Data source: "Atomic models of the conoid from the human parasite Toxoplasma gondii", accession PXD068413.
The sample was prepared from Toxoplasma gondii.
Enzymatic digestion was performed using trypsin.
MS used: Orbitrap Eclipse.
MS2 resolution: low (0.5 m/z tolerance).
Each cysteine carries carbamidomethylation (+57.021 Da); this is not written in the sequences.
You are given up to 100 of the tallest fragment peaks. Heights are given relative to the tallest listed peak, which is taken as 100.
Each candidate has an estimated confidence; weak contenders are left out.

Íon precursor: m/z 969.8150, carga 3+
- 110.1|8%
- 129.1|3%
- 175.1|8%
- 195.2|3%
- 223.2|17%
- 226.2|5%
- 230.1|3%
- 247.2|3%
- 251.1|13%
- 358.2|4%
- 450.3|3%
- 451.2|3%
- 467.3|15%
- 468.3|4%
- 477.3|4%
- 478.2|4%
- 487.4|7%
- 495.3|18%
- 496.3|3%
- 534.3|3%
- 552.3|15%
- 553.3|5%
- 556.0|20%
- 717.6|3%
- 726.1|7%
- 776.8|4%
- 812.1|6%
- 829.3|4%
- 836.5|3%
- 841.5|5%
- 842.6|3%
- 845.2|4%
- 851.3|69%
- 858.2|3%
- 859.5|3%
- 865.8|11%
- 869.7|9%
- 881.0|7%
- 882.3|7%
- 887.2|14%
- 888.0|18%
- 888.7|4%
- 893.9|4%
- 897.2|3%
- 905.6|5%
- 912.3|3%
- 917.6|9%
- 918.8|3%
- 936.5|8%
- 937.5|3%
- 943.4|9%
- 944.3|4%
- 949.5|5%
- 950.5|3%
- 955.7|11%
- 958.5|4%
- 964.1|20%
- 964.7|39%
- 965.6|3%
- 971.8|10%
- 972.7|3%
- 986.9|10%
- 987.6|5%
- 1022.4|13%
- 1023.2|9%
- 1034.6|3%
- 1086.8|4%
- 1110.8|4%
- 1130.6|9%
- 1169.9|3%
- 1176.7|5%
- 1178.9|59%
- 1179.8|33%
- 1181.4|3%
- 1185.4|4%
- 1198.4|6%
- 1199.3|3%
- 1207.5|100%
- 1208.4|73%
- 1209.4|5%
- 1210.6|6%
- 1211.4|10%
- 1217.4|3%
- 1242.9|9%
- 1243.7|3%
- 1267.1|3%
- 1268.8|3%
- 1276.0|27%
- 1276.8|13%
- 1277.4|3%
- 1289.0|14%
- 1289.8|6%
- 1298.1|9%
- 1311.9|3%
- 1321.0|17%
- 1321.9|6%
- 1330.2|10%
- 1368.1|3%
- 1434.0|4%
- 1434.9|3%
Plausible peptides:
#1 TGAQHGPSEASGLYTPQDRLPQEAQIR | 99%
Molecular formula: C123H195N39O43 | Monoisotopic mass: 2906.4271 Da | Precursor mass error: -1.3 ppm | Intensity explained: 37% | Protein match: Uncharacterized protein (TGME49_227000, S8F125) | Species: Toxoplasma gondii | Order not fixed by the main ion series: T1-A3, P7-S8, G12-L13, Y14-D18, R19-L20, P21-E23, A24-I26
Ion assignments:
110.1  imm. H
175.1  y1
230.1  b3
358.2  b4
467.3  a5
477.3  b5-H2O
487.4  y4
495.3  b5
496.3  b5 isotope
534.3  b6-H2O
552.3  b6
553.3  b6 isotope
556.0  y9++
841.5  y7
858.2  y14++
943.4  y16++
964.1  p-H2O+++
986.9  y17++
1022.4  y18++
1086.8  y19++
1110.8  y9
1178.9  y21++
1207.5  y22++
1211.4  b23++
1276.0  y23++